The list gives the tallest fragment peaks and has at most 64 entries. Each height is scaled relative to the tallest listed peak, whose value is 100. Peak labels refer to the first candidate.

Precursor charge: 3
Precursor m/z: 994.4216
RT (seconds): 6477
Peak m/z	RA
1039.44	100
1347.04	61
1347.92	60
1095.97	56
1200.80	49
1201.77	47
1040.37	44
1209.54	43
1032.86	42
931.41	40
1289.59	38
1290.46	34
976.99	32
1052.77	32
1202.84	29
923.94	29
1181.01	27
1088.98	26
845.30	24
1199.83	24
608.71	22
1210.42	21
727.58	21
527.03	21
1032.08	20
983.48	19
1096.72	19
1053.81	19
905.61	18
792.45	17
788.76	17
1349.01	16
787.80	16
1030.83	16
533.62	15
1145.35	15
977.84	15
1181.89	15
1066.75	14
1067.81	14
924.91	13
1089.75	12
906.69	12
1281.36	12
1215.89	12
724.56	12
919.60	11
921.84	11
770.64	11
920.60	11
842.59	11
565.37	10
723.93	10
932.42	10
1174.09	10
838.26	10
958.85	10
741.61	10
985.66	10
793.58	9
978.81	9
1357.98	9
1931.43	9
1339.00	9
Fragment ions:
527.03,y9++
723.93,y12++
727.58,y6
792.45,b7
793.58,b7 M+1
842.59,y7
845.30,y14++
931.41,y16++
1039.44,y18++
1052.77,y9
1053.81,y9 M+1
1095.97,y19++
1181.01,y21++
1209.54,y22++
1215.89,b22-H2O++ or y10
1347.04,y24++
Possible peptides:
- C(cam)EDC(cam)GGLLSEGDNQGC(pam)YPLDGHILC(cam)K | moderate

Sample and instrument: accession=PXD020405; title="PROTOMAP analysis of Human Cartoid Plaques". Sample source (organism): Homo sapiens. Experimental condition: material: carotid atherosclerotic plaque tissue; clinical group: carotid atherosclerosis; method: SDS-PAGE in-gel tryptic digest, label-free LC-MS/MS; fraction: gel band 7. The proteins underwent trypsin digestion. Fragmentation mode: CID. The fragment scans are low resolution (about ±0.5 m/z).